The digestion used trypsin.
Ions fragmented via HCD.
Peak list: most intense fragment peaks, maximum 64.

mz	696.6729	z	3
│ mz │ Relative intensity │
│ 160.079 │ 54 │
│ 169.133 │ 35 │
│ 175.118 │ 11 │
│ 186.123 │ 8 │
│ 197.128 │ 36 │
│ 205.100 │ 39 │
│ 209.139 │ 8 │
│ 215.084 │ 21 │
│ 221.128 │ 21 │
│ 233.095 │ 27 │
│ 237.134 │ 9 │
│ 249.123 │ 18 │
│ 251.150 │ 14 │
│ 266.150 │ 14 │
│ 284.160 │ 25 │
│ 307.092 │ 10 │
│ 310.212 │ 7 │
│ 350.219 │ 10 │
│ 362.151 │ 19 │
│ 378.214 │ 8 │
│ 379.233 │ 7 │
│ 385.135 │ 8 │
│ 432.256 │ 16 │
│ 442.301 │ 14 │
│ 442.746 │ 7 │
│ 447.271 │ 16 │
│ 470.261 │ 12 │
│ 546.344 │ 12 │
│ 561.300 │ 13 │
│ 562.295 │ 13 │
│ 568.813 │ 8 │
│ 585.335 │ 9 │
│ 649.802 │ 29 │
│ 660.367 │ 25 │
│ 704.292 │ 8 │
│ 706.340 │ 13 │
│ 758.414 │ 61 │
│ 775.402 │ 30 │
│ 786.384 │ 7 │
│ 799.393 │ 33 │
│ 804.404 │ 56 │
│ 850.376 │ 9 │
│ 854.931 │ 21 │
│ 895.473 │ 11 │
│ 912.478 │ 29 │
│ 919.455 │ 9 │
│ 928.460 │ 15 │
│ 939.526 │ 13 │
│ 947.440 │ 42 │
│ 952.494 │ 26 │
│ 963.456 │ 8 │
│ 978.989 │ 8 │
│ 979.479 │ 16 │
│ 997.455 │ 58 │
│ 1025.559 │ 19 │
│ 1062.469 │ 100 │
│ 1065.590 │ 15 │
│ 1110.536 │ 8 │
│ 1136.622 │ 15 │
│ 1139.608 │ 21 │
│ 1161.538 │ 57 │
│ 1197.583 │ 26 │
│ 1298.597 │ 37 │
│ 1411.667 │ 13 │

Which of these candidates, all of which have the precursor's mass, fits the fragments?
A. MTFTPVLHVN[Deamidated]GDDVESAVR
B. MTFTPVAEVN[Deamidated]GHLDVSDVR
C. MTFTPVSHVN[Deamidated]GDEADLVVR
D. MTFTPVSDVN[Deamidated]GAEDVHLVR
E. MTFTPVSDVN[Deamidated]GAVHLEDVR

A
Matching the b and y ions to the spectrum gives 17 for A, 8 for B, 8 for C, 9 for D and 9 for E.

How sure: 99%
Annotated peaks: 1062.47 = y10 | 1161.54 = y11 | 804.40 = y15++ | 947.44 = y9 | 205.10 = a2 | 1298.60 = y12 | 197.13 = internal PV | 169.13 = internal PV-CO | 775.40 = y7 | 649.80 = y12++ | 233.10 = b2 | 660.37 = y6 | 854.93 = y16++ | 221.13 = internal TF-CO | 215.08 = b2-H2O | 362.15 = b3-H2O | 249.12 = internal TF | 432.26 = y4 | 447.27 = internal PVLH | 928.46 = y17++ | 251.15 = internal LH | 706.34 = y13++ | 561.30 = y5 | 1411.67 = y13 | 175.12 = y1 | 350.22 = internal VLH | 237.13 = internal HV | 919.46 = y17-H2O++ | 978.99 = y18++ | 209.14 = internal HV-CO | 310.21 = internal PVL